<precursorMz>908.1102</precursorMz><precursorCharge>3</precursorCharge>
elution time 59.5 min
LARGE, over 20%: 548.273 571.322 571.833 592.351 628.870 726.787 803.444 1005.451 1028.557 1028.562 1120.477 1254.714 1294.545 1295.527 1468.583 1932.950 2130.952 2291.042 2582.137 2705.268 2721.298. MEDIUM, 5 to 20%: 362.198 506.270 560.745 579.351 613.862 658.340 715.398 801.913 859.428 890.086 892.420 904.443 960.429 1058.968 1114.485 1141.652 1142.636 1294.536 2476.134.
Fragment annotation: 362.198 [y3+], 548.273 [y5+], 1005.451 [y9+], 1120.477 [y10+], 560.745 [y10++], 1294.536 [y11+], 1468.583 [y12+], 960.429 [y16++], 2130.952 [y18+], 592.351 [b5+], 803.444 [b7+], 1028.557 [b9+], 1141.652 [b10+], 571.322 [b10++], 1254.714 [b11+], 801.913 [b13++], 859.428 [b14++], 1932.950 [b16+], 506.270 [b9-NH3++]
Top candidate: LEHVLPNPQLLC(pam)C(pam)DNTQNDANTK, 99%
Elemental formula: C113H184N34O40S2
Error: +8.7 ppm
Bonds covered: 11 of 22
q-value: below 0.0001
Taxon: Homo sapiens
Order not shown by the fragments: L1-L5, P6-N7, P8-Q9, N15-T16, Q17-N18, D19-A20, N21-K23

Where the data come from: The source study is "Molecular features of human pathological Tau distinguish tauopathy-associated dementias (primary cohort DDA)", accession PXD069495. The sample was prepared from Homo sapiens. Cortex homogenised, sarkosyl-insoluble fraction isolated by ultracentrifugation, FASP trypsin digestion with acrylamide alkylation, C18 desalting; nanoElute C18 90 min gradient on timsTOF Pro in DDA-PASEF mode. Sample conditions: material: cerebral cortex; clinical group: Alzheimer disease; extract: sarkosyl-insoluble fraction. The digestion used trypsin. Mass spectrometer: timsTOF Pro.